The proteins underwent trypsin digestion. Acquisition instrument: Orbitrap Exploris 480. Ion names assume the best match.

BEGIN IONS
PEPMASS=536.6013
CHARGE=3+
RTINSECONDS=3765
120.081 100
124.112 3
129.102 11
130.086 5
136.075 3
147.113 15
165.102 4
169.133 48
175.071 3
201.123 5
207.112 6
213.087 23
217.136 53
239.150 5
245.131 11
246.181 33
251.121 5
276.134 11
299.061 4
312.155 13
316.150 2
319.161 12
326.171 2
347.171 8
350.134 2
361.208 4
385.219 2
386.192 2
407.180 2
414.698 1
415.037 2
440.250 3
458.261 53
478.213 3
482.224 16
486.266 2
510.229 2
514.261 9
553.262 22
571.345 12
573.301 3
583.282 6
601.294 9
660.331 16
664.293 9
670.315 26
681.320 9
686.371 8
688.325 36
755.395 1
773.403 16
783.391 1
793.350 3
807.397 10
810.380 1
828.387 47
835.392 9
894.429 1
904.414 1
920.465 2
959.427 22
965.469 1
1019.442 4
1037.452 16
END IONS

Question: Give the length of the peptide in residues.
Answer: A total of 14 residues.

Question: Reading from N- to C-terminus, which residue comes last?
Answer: Residue: lysine (K).

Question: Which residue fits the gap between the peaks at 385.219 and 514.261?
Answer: That is a gap of 129.042, so it matches glutamate (E) (residue mass 129.043).

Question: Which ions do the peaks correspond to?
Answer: b2-NH3²⁺ 120.08; y4 458.26; b6 688.33; y2 246.18; b6-H2O 670.32; int. PD 213.09; b9 1037.45; a6 660.33; y7 773.40; y1 147.11; int. PDV 312.16; y5 571.35; y1-H2O 129.10; a7 807.40; b5 601.29; b7 835.39; b4 514.26; y6 686.37; b5-H2O 583.28; y1-NH3 130.09; b2-NH3 239.15; y3 361.21; b9-H2O 1019.44; y4-H2O 440.25; a5 573.30; int. SS 175.07; a4 486.27; int. FSD 350.13; int. SDI 316.15; y8 920.47; b3 385.22; int. DIP 326.17; b9-H2O²⁺ 510.23; y7-H2O 755.40; b8-H2O 904.41

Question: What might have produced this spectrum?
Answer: VREESSFSDIPDVK - 99%

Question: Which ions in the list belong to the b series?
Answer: b3, b4, b5, b6, b7 and b9.

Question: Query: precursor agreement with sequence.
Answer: A theoretical m/z of 536.6019 puts the error at -1.1 ppm.

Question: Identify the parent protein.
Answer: Volume-regulated anion channel subunit LRRC8D (LRRC8D, Q7L1W4, Homo sapiens), residues 400 to 413; number of other genes with the same peptide: 1.